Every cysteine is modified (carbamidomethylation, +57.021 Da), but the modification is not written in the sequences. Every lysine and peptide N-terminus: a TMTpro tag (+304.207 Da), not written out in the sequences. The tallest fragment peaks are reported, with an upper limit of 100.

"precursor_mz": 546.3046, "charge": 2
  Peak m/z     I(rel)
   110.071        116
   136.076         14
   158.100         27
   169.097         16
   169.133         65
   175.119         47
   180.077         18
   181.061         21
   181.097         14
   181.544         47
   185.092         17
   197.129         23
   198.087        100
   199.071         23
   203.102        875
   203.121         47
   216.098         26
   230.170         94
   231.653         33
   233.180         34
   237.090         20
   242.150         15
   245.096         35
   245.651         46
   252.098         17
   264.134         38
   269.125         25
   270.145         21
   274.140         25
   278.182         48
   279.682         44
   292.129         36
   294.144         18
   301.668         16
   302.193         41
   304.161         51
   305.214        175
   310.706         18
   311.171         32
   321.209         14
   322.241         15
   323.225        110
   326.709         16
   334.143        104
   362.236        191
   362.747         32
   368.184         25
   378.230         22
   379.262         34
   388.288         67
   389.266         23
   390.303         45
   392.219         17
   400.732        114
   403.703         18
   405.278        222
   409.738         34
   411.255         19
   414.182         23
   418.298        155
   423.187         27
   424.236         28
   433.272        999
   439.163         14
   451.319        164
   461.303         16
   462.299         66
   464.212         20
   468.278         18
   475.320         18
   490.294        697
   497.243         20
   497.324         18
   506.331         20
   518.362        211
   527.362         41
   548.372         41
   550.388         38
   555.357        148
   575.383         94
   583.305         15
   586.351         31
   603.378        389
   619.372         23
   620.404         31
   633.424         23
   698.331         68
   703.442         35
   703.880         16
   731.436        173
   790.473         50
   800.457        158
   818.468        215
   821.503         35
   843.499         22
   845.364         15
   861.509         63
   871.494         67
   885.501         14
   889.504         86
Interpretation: GQLQSAPS
Reliability: near certain
PTMs: only the fixed ones
Chemical formula: C40[13C]7H79N11[15N]2O16
Explained intensity: 43%
Cleavages seen: 6 of 7
Protein: Biogenesis of lysosome-related organelles complex 1 subunit 1 (Bloc1s1, O55102)
Location: 118-125
Protein's organism: Mus musculus
Observed mass: 1090.595 Da
Order not fixed by the main ion series: P7-S8
Ion assignments: 185.092: y2-H2O+, 203.102: y2+, 274.140: y3+, 305.214: tag ion, 362.236: b1+, 462.299: a2+, 490.294: b2+, 575.383: a3+, 586.351: b3-NH3+, 603.378: b3+, 703.442: a4+, 731.436: b4+, 790.473: a5+, 800.457: b5-H2O+, 818.468: b5+, 861.509: a6+, 871.494: b6-H2O+, 889.504: b6+

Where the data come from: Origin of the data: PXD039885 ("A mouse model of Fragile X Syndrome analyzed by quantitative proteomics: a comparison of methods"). Sample origin: Mus musculus. Sample conditions: material: cerebellum; tmt mix: wild type and Fmr1 knockout. For digestion, trypsin was used. How were the spectra acquired? On Orbitrap Eclipse, using HCD.